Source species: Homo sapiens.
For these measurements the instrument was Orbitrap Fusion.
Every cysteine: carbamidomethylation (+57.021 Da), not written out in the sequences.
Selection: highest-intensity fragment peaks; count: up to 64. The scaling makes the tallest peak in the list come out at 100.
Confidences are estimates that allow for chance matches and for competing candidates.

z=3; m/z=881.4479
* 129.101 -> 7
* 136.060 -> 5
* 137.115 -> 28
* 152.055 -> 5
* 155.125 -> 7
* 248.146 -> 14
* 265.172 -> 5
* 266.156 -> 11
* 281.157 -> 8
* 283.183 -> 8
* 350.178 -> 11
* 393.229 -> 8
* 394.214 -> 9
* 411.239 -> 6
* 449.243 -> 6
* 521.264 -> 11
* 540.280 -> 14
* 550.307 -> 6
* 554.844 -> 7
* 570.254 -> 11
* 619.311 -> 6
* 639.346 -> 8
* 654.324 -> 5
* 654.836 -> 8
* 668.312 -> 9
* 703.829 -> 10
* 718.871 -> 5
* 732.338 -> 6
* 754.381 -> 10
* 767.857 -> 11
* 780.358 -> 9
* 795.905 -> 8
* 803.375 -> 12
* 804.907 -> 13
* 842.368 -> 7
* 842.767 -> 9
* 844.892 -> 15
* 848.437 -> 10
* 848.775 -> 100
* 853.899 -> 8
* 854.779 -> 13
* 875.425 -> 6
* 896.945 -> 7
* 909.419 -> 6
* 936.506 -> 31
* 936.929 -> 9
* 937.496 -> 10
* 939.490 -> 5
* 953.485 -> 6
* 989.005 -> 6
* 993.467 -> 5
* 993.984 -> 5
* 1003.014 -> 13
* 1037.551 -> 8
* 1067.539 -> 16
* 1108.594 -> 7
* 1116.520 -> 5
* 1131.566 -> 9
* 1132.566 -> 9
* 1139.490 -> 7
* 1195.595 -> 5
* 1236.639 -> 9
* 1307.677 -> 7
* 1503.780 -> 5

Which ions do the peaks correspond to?
y1 155.125 | y2 283.183 | y3 411.239 | y4 540.280 | y5 639.346 | y8 936.506 | y9 1037.551 | y10 1108.594 | y12 1236.639 | y13 1307.677 | b2 281.157 | b6 842.368 | b9 1139.490 | b9++ 570.254 | b11++ 668.312 | b12++ 703.829 | b13++ 732.338 | b14++ 767.857 | b15++ 803.375 | b16++ 853.899 | b21++ 1116.520 | y1-H2O 137.115 | y2-H2O 265.172 | y2-NH3 266.156 | y3-H2O 393.229 | y3-NH3 394.214 | b3-H3PO4 350.178 | b4-H3PO4 449.243 | b9-H3PO4++ 521.264 | b12-H3PO4++ 654.836 | b14-H3PO4++ 718.871 | b15-H3PO4++ 754.381 | b16-H3PO4++ 804.907 | b16-H2O++ 844.892 | b18-H3PO4++ 896.945 | b18-H2O++ 936.929 | b19-H3PO4++ 953.485 | b20-H3PO4++ 1003.014 | b21-H3PO4++ 1067.539 | b22-H3PO4++ 1131.566 | b23-H3PO4++ 1195.595 | p-H3PO4+++ 848.775 | p-H2O+++ 875.425 | y8 13C 937.496

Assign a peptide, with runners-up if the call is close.
R(+10.01)NS(+79.97)VER(+10.01)PAEPVAGAATPSLVEQQK(+8.01) (high)

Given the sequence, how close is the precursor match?
We calculate m/z 881.4479, so the error is 0.0 ppm.

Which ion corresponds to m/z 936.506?
The signal at m/z 936.506 corresponds to y8, namely the last 8 residues (PSLVEQQK), charge 1+.